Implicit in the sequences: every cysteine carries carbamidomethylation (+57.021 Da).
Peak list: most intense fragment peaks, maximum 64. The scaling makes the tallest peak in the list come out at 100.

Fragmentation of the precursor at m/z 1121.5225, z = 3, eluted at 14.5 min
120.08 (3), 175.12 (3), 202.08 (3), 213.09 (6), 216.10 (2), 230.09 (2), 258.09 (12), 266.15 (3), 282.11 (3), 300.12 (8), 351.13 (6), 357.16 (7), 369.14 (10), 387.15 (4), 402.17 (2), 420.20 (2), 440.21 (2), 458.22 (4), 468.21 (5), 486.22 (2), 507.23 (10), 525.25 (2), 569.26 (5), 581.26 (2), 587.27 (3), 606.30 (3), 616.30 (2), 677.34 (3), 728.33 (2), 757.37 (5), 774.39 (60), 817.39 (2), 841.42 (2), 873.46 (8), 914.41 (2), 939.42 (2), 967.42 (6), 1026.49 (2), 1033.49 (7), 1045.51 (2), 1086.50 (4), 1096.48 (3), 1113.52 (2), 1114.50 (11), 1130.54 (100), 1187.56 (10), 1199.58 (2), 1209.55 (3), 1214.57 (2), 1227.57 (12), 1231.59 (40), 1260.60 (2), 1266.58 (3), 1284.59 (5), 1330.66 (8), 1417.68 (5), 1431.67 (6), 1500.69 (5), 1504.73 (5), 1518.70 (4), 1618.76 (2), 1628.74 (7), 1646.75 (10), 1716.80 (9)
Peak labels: 175.12 -> y1 +R | 420.20 -> y3 +MN | 507.23 -> y4 +S | 606.30 -> y5 +V | 677.34 -> y6 +A | 774.39 -> y7 +P | 873.46 -> y8 +V | 1033.49 -> y9 +C | 1130.54 -> y10 +P | 1231.59 -> y11 +T | 616.30 -> y11++ | 1330.66 -> y12 +V | 1417.68 -> y13 +S | 1504.73 -> y14 +S | 1716.80 -> y16 +PD | 202.08 -> b2 +SN | 967.42 -> b10 | 1114.50 -> b11 +F | 1227.57 -> b12 +L | 1284.59 -> b13 +G | 1431.67 -> b14 +F | 1518.70 -> b15 +S | 1646.75 -> b16 +Q | 757.37 -> y7-NH3 | 1113.52 -> y10-NH3 | 1214.57 -> y11-NH3 | 914.41 -> y17-NH3++ | 1096.48 -> b11-H2O | 1266.58 -> b13-H2O | 1500.69 -> b15-H2O | 1628.74 -> b16-H2O | 939.42 -> a10 | 1086.50 -> a11 | 1199.58 -> a12 | 1618.76 -> a16 | 213.09 -> int(PD) | 216.10 -> int(SQ) | 230.09 -> int(PC-CO) | 258.09 -> int(PC) | 282.11 -> int(PDS-H2O) | 300.12 -> int(PDS) | 357.16 -> int(PCV) | 387.15 -> int(PDSS) | 486.22 -> int(PDSSV) | 525.25 -> int(PCVPA) | 587.27 -> int(PDSSVT) | 120.08 -> F immonium
Matches:
1. SNGQGSALDHFLGFSQPDSSVTPCVPAVSMNR, probability 99%
PTMs: only the fixed ones; Molecular formula: C142H220N42O49S2; Monoisotopic mass: 3361.5456 Da; Precursor error: +0.0 ppm; Explained intensity: 87%; Bond coverage: 21 of 31; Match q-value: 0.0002; Precursor neutral mass: 3361.546 Da; Order not shown by the fragments: S1-N2, G3-H10, P17-D18, M30-N31

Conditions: Protein digestion was performed with trypsin. Acquisition instrument: Orbitrap Fusion Lumos.